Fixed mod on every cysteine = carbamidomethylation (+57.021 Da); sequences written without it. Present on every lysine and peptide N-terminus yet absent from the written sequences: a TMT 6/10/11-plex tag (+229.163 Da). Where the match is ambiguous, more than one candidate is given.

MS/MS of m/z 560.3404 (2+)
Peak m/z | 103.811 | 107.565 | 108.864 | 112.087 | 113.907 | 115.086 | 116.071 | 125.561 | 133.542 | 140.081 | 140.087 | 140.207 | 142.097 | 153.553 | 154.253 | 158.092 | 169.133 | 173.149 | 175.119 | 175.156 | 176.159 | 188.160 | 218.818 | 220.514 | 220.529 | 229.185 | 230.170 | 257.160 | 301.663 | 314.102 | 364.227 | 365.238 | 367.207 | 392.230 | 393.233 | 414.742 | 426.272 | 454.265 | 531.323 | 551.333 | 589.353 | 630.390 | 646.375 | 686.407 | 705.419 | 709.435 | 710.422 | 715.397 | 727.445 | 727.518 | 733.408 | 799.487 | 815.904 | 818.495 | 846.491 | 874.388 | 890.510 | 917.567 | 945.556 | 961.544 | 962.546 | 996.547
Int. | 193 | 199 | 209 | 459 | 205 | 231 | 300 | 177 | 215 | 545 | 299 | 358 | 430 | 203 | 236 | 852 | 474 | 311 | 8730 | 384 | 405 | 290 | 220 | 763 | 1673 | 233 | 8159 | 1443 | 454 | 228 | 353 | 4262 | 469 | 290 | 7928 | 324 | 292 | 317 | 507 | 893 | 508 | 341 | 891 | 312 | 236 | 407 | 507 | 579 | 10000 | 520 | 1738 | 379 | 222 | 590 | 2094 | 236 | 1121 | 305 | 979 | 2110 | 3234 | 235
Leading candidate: YPVGSLVR
Confidence: 99%
Modified residues: only the fixed ones; Molecular formula: C49[13C]4H87N12[15N]O13; Calculated mass: 1118.6651 Da; Mass error: +1.0 ppm; Matched intensity: 73%; Backbone bonds with an ion: 7 of 7; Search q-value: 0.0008; Protein's organism: Oceanidesulfovibrio marinus
Fragment assignments:
727.445 → y7
175.119 → y1
230.170 → tag ion
393.233 → b1
365.238 → a1
846.491 → b6
733.408 → b5
257.160 → y2-NH3
945.556 → b7
551.333 → prec-H2O 2+
646.375 → b4
158.092 → y1-NH3
818.495 → a6
715.397 → b5-H2O
589.353 → b3
531.323 → y5
710.422 → y7-NH3
112.087 → immonium R-NH3
709.435 → y7-H2O
364.227 → y7 2+
630.390 → y6
454.265 → int(PVGSL)
917.567 → a7

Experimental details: The origin of the sample is Oceanidesulfovibrio marinus. Sample details: run type: fraction series; strain: CS1; material: cells. The digesting enzyme was trypsin. Fragmentation: HCD; instrument: Q Exactive Plus.